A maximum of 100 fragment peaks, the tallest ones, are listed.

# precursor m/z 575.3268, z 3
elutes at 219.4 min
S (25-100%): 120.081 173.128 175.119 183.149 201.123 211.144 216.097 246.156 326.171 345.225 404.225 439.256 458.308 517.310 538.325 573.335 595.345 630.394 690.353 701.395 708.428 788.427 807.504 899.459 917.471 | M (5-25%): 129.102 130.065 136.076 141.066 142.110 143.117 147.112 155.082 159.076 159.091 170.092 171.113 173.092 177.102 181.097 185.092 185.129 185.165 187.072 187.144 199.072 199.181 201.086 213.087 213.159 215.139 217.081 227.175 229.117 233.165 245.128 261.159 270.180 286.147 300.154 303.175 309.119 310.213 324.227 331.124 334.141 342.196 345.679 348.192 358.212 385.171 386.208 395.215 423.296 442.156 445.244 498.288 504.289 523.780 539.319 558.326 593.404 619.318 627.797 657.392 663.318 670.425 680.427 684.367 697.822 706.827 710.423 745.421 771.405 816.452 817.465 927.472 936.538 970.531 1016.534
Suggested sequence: DPILVGIVESQDLVAR
Match confidence: 99%
Chemical formula: C76H130N20O25
Intensity explained: 56%
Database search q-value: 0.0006
Measured neutral mass: 1722.959 Da
Order not fixed by the main ion series: D1-P2
Marked peaks: 143.12 = int(GI-CO) | 171.11 = int(GI) | 175.12 = y1+ | 183.15 = int(PI-CO) | 185.09 = a2+ | 185.17 = int(LV-CO) | 199.07 = int(ES-H2O) | 199.18 = int(IL-CO) | 201.12 = int(VE-CO) | 211.14 = int(PI) | 213.09 = b2+ | 213.16 = int(LV) | 216.10 = int(SQ) | 217.08 = int(ES) | 227.18 = int(IL) | 229.12 = int(VE) | 246.16 = y2+ | 270.18 = int(LVG) | 324.23 = int(PIL) | 326.17 = b3+ | 331.12 = int(SQD) | 342.20 = y6-H2O++ | 345.23 = y3+ | 386.21 = y7-NH3++ | 423.30 = int(PILV) | 439.26 = b4+ | 458.31 = y4+ | 538.33 = b5+ | 573.34 = y5+ | 593.40 = int(PILVGI) | 595.35 = b6+ | 684.37 = y6-NH3+ | 701.40 = y6+ | 708.43 = b7+ | 771.41 = y7-NH3+ | 788.43 = y7+ | 807.50 = b8+ | 899.46 = y8-H2O+ | 917.47 = y8+ | 936.54 = b9+ | 1016.53 = y9+

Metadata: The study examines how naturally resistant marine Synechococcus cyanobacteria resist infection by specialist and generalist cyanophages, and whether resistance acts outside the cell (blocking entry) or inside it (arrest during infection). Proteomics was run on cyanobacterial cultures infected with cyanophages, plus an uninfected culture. Experimental condition: organism: Synechococcus; treatment: cyanophage infection. The sample was digested using trypsin. The peptide ions were fragmented by HCD; the mass spectrometer was Q Exactive.